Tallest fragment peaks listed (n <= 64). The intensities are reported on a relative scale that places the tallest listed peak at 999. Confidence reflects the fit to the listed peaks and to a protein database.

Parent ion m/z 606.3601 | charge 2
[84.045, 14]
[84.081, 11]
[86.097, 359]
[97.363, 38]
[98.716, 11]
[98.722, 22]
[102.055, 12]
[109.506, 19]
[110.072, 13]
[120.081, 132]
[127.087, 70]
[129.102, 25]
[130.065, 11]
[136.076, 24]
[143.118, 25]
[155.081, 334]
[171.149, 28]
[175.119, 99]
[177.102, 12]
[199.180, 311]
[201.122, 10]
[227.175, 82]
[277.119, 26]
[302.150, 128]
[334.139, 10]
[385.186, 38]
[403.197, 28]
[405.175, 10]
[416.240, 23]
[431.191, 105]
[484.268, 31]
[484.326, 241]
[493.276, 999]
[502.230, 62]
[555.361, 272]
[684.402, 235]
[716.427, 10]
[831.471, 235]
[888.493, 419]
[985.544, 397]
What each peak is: y9²⁺ at 493.276; y8 at 888.493; y9 at 985.544; imm(L/I) at 86.097; int(PG) at 155.081; a2 at 199.180; y5 at 555.361; y4 at 484.326; y7 at 831.471; y6 at 684.402; imm(F) at 120.081; int(PGF) at 302.150; int(PGFE) at 431.191; y1 at 175.119; b2 at 227.175; int(PG-CO) at 127.087; int(PGFEA) at 502.230; y9-H2O²⁺ at 484.268; int(FE) at 277.119; y7²⁺ at 416.240; imm(E-H2O) at 84.045; imm(E) at 102.055; int(GFEA) at 405.175; int(GFE) at 334.139
Candidate sequences:
1. LIPGFEAPVLR - 99%
Calculated monoisotopic mass: 1210.7074 Da
Error: -1.4 ppm
Share of listed intensity explained: 93%
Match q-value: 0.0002
Source protein: Glutamine synthetase (Pden_4462, A1BAI2)
Protein positions: 322-332
Taxon: Paracoccus denitrificans
Precursor neutral mass: 1210.706 Da

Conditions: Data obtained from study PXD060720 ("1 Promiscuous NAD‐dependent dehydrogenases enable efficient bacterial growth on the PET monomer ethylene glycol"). The sample was obtained from Paracoccus denitrificans SD1. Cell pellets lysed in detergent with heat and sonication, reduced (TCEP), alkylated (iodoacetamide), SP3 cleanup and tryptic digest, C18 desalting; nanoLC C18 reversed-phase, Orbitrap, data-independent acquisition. Proteolysis was carried out with trypsin. The instrument was Orbitrap Exploris 480, and the fragmentation method was HCD.